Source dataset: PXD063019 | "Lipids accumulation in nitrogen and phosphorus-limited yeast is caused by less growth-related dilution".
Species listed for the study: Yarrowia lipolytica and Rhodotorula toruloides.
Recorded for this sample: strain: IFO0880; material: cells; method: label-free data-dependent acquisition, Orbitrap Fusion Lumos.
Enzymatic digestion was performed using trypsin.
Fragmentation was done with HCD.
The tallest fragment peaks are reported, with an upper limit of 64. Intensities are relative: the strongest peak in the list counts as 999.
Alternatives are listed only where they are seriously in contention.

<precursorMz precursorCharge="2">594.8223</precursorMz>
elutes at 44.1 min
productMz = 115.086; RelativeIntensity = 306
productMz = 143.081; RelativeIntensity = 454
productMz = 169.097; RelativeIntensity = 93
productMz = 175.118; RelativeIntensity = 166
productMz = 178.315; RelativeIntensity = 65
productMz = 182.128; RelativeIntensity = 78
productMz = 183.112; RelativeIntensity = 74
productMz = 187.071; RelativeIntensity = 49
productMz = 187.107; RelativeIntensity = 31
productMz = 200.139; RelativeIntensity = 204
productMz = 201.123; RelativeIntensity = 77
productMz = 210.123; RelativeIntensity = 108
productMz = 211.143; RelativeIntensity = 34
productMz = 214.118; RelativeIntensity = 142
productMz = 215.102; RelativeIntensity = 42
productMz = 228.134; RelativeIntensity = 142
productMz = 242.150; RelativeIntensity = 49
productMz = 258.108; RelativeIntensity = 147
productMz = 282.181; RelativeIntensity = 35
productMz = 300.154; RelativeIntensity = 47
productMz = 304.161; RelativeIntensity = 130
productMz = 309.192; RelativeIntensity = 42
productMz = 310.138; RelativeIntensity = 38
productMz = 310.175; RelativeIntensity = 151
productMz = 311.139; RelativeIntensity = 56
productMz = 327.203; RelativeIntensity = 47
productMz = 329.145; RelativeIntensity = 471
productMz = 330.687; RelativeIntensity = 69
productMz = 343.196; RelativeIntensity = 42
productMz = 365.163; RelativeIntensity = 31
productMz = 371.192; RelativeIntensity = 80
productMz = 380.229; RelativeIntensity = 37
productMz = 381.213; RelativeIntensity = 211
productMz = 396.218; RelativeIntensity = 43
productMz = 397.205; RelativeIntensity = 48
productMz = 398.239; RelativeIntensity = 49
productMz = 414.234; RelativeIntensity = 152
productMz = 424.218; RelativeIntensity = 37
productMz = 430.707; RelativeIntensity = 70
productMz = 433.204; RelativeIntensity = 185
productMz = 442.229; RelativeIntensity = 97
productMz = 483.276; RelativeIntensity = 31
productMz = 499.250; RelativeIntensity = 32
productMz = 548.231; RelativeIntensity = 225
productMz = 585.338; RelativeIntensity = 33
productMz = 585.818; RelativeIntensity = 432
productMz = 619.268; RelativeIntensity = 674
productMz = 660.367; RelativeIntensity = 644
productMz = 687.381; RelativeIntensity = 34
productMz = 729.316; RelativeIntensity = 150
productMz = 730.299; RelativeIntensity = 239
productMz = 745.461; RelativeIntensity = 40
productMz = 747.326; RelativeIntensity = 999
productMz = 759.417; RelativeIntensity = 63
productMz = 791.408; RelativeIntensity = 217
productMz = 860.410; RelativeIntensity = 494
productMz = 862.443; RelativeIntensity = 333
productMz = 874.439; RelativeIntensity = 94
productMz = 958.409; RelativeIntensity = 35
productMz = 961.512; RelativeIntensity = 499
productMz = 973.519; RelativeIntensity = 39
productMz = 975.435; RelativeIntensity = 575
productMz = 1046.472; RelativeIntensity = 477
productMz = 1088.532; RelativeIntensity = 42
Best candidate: QVVAMPTTSVR
Certainty: secure, 99%
Other candidates: none
Elemental formula: C50H89N15O16S | Theoretical neutral mass: 1187.6332 Da | Precursor mass error: -2.7 ppm | Cleavages seen: 5 of 10 | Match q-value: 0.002 | Observed mass: 1187.630 Da | Order taken from the database: Q1-V2, P6-V10
Assigned peaks:
- y6+, 660.367
- y9+, 961.512
- prec-H2O++, 585.818
- y8+, 862.443
- y7+, 791.408
- b4-NH3+, 381.213
- a2+, 200.139
- y1+, 175.118
- b3-NH3+, 310.175
- b2+, 228.134
- b2-H2O+, 210.123
- y6++, 330.687
- b4+, 398.239
- b3+, 327.203
- internal PTT, 300.154
- b3-H2O+, 309.192
- b4-H2O+, 380.229